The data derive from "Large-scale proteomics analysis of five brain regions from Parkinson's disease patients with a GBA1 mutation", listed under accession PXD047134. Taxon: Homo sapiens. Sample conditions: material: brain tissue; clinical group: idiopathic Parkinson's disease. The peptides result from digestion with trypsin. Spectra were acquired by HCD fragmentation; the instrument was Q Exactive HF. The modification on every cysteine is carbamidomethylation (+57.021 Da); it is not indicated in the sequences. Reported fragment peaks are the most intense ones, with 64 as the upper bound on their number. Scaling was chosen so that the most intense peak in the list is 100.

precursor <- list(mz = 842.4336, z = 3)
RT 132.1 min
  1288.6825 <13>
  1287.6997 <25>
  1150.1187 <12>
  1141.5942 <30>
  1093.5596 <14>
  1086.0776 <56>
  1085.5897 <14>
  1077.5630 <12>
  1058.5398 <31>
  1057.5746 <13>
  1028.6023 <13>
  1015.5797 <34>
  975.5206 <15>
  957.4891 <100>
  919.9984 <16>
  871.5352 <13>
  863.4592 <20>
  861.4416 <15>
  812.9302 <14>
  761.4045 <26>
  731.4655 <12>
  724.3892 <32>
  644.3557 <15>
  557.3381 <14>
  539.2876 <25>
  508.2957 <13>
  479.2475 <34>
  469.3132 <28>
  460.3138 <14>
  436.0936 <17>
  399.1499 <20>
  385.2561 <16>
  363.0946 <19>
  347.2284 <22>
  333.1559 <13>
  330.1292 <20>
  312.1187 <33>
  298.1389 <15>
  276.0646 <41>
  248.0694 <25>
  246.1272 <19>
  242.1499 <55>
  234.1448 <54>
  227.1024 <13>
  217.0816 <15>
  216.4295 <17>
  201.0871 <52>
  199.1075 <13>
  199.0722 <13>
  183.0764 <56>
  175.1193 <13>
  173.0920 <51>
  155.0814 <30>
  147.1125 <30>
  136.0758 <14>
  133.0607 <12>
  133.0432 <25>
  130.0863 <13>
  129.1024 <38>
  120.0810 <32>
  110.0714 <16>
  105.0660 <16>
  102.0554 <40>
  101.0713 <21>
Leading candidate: KLQVPTPEEMSNLTPESSPELAK
Posterior probability: 0.90
Calculated monoisotopic mass: 2524.2731 Da | Precursor error: +2.3 ppm | Explained intensity: 22% | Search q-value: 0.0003
Marked peaks:
mz,ion
957.4891,y9
102.0554,immonium E
129.1024,y1-H2O
479.2475,y9++
1058.5398,y10
147.1125,y1
469.3132,b4
101.0713,immonium Q
644.3557,y6
130.0863,y1-NH3